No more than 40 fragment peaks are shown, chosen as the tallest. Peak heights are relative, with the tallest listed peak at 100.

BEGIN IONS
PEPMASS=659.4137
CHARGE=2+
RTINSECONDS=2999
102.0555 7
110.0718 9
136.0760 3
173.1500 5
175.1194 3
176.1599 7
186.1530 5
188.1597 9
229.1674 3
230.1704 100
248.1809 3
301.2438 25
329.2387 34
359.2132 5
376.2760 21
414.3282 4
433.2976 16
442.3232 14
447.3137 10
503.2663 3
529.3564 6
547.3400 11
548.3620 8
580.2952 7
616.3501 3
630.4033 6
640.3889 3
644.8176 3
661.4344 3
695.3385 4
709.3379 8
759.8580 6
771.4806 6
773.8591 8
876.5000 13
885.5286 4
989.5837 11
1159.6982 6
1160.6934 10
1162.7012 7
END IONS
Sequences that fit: {"(+229.16)-VISELNGK(+229.16)": "near certain, 99%"}
Formula: C53[13C]8H106N12[15N]2O17; Theoretical neutral mass: 1316.8069 Da; Mass error: +4.5 ppm; Backbone bonds with an ion: 6 of 7; Neutral mass: 1316.813 Da; Residues whose order the peaks leave open: E4-L5
Fragment matches:
376.2760  y1
433.2976  y2
547.3400  y3
876.5000  y6
989.5837  y7
329.2387  b1
442.3232  b2
529.3564  b3
771.4806  b5
885.5286  b6
640.3889  b4-18
301.2438  a1
414.3282  a2
102.0555  imm E
230.1704  intact tag

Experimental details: Species of origin: Mus musculus. The sample was digested using trypsin. Instrument for these spectra: Q Exactive HF.